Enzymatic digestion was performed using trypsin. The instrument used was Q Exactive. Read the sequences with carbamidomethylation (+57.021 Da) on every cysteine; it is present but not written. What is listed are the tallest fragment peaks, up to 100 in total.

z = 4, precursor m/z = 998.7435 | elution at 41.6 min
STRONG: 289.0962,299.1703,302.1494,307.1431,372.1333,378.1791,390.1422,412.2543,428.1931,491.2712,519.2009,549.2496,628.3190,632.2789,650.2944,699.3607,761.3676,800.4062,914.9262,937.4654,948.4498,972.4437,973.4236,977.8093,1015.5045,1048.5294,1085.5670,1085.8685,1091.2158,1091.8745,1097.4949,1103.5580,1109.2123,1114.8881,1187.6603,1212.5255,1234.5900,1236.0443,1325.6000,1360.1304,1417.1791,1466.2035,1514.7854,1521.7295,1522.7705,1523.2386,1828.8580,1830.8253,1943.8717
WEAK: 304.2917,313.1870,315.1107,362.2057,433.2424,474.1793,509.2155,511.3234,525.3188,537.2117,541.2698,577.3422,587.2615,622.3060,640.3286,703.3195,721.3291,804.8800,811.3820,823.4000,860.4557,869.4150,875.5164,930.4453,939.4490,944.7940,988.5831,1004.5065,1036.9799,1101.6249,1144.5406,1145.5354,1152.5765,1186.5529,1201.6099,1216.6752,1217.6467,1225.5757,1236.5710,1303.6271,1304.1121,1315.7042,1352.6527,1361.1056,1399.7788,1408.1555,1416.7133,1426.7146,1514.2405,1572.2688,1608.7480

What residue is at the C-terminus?
Lysine, i.e. K.

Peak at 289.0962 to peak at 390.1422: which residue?
Measured gap 101.0460 versus residue mass 101.0477: a match to threonine (T).

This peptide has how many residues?
The peptide is 36 residues long.

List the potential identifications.
GCATFLAQVIVLNHPGEIKN[+0.9840]GYSPVIDCHTAHIACK (confident)

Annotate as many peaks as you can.
289.0962: b3, 299.1703: int. AQV, 307.1431: y2, 313.1870: int. LAQ, 362.2057: int. TFL, 372.1333: b4-H2O, 378.1791: y3, 390.1422: b4, 412.2543: int. LAQV, 433.2424: int. ATFL, 491.2712: y4, 509.2155: a5, 519.2009: b5-H2O, 537.2117: b5, 549.2496: y9++, 628.3190: y5, 632.2789: b6-H2O, 640.3286: int. PGEIKN[+0.9840], 650.2944: b6, 699.3607: y6, 703.3195: b7-H2O, 721.3291: b7, 761.3676: y13++, 800.4062: y7, 804.8800: y14++, 823.4000: y22+++, 914.9262: y16++, 930.4453: b9-H2O, 937.4654: y8, 944.7940: y25+++, 948.4498: b9, 972.4437: y17++, 977.8093: y26+++, 1015.5045: y27+++, 1048.5294: y28+++, 1091.2158: y29+++, 1097.4949: y9, 1114.8881: y30+++, 1152.5765: y31+++, 1201.6099: y32+++, 1212.5255: y10, 1225.5757: y22-H2O++, 1234.5900: y22++, 1325.6000: y11, 1360.1304: y24++, 1408.1555: y25-NH3++, 1466.2035: y26++, 1514.2405: y27-NH3++, 1521.7295: y13, 1522.7705: y27++, 1572.2688: y28++, 1608.7480: y14, 1828.8580: y16, 1943.8717: y17

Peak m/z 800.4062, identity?
The peak at m/z 800.4062 belongs to y7, i.e. the last 7 residues (TAHIACK), charge 1+.

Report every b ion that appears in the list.
b3, b4, b5, b6, b7 and b9.

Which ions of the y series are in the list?
y2, y3, y4, y5, y6, y7, y8, y9, y10, y11, y13, y14, y16, y17, y22, y24, y25, y26, y27, y28, y29, y30, y31 and y32.